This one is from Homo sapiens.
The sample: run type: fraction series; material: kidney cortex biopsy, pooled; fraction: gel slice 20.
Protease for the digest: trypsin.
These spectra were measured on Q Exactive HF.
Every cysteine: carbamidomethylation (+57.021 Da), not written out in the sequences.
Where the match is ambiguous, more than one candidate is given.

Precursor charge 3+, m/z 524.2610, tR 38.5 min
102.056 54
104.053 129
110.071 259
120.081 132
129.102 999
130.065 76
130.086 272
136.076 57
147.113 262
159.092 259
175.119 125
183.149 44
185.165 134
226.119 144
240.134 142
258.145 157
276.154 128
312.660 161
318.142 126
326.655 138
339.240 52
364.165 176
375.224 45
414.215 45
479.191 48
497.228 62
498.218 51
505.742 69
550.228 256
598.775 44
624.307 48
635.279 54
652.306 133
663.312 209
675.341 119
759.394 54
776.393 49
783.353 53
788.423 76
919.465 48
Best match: KEQEHMINWVEK, probability 99%
Mods: none
Molecular formula: C69H107N19O21S
Mass error: +0.1 ppm
Matched intensity: 69%
Backbone bonds with an ion: 8 of 11
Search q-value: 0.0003
Neutral mass: 1569.761 Da
Marked peaks:
147.11: y1 +K
276.15: y2 +E
375.22: y3 +V
675.34: y5 +NW
788.42: y6 +I
919.47: y7 +M
258.15: b2 +KE
652.31: b5 +QEH
326.66: b5++
783.35: b6 +M
505.74: b8++ +IN
598.78: b9++ +W
129.10: y1-H2O
130.09: y1-NH3
240.13: b2-H2O
497.23: b4-H2O
498.22: b4-NH3
635.28: b5-NH3
318.14: b5-NH3++
624.31: a5
414.22: internal INW
102.06: E immonium
104.05: M immonium
110.07: H immonium
159.09: W immonium
Likely interfering peptide: DKPLKDVIIADCGK [z=3] - y3 364.17, y4 479.19, y5 550.23, y6 663.31, y7 776.39